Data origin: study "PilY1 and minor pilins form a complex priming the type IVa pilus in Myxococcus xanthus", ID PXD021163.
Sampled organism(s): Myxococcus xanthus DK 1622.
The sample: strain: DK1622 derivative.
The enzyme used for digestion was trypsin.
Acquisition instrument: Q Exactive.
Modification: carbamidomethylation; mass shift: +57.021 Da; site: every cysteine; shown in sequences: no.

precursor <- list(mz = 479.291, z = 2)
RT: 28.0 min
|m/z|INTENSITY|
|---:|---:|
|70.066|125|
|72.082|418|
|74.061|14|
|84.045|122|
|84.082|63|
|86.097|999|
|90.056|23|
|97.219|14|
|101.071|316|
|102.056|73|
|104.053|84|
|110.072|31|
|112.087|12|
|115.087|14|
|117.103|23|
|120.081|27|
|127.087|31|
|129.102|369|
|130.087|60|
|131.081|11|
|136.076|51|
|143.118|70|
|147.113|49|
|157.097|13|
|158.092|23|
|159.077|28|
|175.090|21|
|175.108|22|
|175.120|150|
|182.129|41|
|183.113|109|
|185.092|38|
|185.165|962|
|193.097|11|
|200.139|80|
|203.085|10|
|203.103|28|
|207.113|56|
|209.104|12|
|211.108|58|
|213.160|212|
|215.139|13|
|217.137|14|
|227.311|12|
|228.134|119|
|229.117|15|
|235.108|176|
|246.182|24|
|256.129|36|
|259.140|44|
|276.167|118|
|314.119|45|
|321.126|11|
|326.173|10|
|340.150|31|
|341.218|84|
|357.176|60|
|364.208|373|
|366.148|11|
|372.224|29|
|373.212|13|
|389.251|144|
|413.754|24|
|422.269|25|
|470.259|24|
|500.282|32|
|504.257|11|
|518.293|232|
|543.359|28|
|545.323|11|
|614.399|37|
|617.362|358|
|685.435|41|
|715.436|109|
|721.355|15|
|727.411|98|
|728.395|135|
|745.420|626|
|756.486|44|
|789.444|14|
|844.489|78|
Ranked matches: {"LVQVELTR": "very high, 99%"}
Mods: none
Molecular formula: C42H76N12O13
Calculated monoisotopic mass: 956.5655 Da
Share of listed intensity explained: 74%
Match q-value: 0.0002
Stretches of unproven order: none
What each peak is:
72.08,imm V
74.06,imm T
84.05,imm E-H2O
86.10,imm L/I
101.07,imm Q
102.06,imm E
112.09,imm R-NH3
158.09,y1-NH3
175.12,y1
185.17,a2
200.14,internal VQ-CO
211.11,internal VE-H2O
213.16,b2
215.14,internal LT
228.13,internal VQ
229.12,internal VE
259.14,y2-NH3
276.17,y2
341.22,b3
357.18,internal QVE
364.21,y6-H2O++
372.22,y3-NH3
373.21,y6++
389.25,y3
470.26,internal QVEL
500.28,y4-H2O
518.29,y4
617.36,y5
727.41,y6-H2O
728.40,y6-NH3
745.42,y6
844.49,y7